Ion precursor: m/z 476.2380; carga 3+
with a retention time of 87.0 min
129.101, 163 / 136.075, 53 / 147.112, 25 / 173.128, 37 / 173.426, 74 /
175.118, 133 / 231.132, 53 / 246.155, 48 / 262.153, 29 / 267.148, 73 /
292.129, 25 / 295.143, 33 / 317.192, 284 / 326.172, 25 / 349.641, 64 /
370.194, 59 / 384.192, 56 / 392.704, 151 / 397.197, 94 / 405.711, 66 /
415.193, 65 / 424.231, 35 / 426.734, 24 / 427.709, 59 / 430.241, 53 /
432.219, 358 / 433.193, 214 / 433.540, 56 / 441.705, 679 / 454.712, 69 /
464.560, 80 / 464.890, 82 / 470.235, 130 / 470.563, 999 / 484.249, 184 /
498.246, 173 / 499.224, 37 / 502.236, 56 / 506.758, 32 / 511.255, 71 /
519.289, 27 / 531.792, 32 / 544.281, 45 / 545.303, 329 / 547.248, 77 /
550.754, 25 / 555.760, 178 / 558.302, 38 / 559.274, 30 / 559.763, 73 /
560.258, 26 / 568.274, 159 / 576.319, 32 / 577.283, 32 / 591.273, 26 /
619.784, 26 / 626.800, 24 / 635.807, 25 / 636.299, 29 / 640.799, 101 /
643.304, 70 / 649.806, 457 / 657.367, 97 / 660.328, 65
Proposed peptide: KYNIPLDIDAAR + a calcium ion in place of two protons (+37.947 Da) (site open)
How sure: very likely, 90%
Protein: Tryptophanase (ABID13_005285, A0A3E2VBV3); Organism: Enterocloster citroniae; Measured neutral mass: 1425.692 Da
Assignments: y1 at 175.12; y2 at 246.16; y3 at 317.19; y4 at 432.22; y5 at 545.30; y6++ at 349.64; y8++ at 454.71; y9++ at 511.26; y10++ at 568.27; y11++ at 649.81; y11+++ at 433.54; b4 at 519.29; b7++ at 441.71; b8++ at 498.25; b9++ at 555.76; b10++ at 591.27; b11++ at 626.80; y4-NH3 at 415.19; y10-H2O++ at 559.27; y10-NH3++ at 559.76; y11-H2O++ at 640.80; b7-NH3++ at 433.19; b9-NH3++ at 547.25; p-H2O+++ at 470.24; p-NH3+++ at 470.56; Imm-Y at 136.08

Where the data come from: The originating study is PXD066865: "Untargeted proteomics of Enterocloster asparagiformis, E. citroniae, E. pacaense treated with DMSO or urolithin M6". Conditions of this sample: material: cell lysate; treatment: vehicle (DMSO); time: 4 h. Proteins were subjected to digestion with trypsin. Spectrometer: Orbitrap Fusion.